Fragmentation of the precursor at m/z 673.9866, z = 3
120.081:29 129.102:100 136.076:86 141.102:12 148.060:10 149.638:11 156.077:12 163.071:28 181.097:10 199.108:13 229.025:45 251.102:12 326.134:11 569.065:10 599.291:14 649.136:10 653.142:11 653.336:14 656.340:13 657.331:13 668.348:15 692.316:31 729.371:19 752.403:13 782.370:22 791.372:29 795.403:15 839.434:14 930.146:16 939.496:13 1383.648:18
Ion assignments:
m/z 163.071: y2
m/z 326.134: y3
m/z 668.348: b6
m/z 939.496: b9
m/z 599.291: b11²⁺
m/z 1383.648: b13
m/z 692.316: b13²⁺
m/z 791.372: b15²⁺
m/z 782.370: b15-H2O²⁺
m/z 136.076: imm(Y)
Putative peptide: KTHSVN[Deamidated]GITEEADPTIYSG
Probability: 0.80

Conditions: organism=Homo sapiens. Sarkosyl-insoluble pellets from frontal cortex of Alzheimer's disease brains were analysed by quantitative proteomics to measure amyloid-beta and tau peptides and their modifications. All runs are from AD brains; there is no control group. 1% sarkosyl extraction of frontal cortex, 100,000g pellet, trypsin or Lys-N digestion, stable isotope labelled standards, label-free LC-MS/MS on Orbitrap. Sample details: material: frontal cortex; clinical group: Alzheimer's disease. Protease: Lys-N. Instrument and fragmentation method: Orbitrap Eclipse, HCD.